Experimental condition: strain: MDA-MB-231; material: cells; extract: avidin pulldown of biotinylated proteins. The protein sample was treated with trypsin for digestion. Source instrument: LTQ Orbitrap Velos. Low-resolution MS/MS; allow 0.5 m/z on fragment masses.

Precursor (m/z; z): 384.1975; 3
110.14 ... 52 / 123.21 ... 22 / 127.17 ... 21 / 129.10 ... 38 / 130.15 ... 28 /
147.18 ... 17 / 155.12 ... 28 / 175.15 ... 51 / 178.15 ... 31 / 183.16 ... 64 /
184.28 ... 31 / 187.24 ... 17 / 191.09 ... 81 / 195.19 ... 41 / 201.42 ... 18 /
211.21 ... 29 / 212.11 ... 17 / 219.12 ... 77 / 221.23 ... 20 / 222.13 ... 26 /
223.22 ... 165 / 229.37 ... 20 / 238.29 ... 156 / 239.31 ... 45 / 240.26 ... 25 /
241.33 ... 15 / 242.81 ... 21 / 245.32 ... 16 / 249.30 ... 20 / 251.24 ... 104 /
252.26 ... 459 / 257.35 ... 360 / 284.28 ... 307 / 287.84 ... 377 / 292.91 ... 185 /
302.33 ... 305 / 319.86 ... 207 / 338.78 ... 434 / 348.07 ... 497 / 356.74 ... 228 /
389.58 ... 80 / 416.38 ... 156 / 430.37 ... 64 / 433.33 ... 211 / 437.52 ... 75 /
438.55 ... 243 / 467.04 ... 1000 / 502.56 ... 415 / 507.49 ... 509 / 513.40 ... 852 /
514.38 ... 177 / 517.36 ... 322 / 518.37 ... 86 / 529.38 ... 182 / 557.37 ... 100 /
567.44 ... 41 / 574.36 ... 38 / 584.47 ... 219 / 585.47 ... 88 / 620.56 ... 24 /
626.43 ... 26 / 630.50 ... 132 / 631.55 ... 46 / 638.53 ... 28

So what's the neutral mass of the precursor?
Subtract 1.00728 from the m/z and multiply the result by 3: 1149.571 Da.

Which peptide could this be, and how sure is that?
M(ox)AGPGHAPLQR
Probability correct: 99%
Next best: none

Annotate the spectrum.
ion	m/z
Imm-H	110.14
y1	175.15
a2	191.09
b2	219.12
y4(2+)	257.35
b6(2+)	284.28
y5(2+) or y8(3+)	292.91
b7(2+)	319.86
y3	416.38
b5	430.37
y8(2+)	438.55
y9(2+)	467.04
y10(2+)	502.56
y4	513.40
y4 M+1	514.38
y5	584.47
y5 M+1	585.47
b7	638.53

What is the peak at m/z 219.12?
The annotation at m/z 219.12 is b2, which stands for the first 2 residues (MA), charge 1+.